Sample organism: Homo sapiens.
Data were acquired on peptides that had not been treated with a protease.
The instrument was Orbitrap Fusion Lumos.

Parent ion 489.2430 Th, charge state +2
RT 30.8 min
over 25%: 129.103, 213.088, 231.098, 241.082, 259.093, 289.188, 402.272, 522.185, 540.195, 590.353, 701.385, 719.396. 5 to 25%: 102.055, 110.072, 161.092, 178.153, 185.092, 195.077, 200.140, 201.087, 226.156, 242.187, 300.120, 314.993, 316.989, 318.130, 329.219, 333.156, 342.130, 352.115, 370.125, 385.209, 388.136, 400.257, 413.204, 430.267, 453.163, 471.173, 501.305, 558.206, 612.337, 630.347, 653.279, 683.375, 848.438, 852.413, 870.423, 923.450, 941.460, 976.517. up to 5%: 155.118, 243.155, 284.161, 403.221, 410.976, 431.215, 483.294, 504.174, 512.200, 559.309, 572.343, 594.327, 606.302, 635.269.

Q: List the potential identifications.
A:
  EEETSIKAA (confidence 99%)

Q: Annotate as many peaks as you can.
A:
102.055	a1
161.092	y2
200.140	internal KA
231.098	a2
241.082	b2-H2O
242.187	internal IK
259.093	b2
289.188	y3
300.120	internal ETS-H2O
318.130	internal ETS
329.219	internal SIK
370.125	b3-H2O
388.136	b3
400.257	internal SIKA
402.272	y4
430.267	internal TSIK
431.215	internal ETSI
471.173	b4-H2O
558.206	b5-H2O
572.343	y6-H2O
590.353	y6
701.385	y7-H2O
719.396	y7
848.438	y8
870.423	b8-H2O

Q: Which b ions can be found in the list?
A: b2 and b3.

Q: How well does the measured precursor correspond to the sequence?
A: m/z calculated: 489.2429. Resulting error: +0.1 ppm.

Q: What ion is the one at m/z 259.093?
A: m/z 259.093 = b2; the first 2 residues (EE), charge 1+.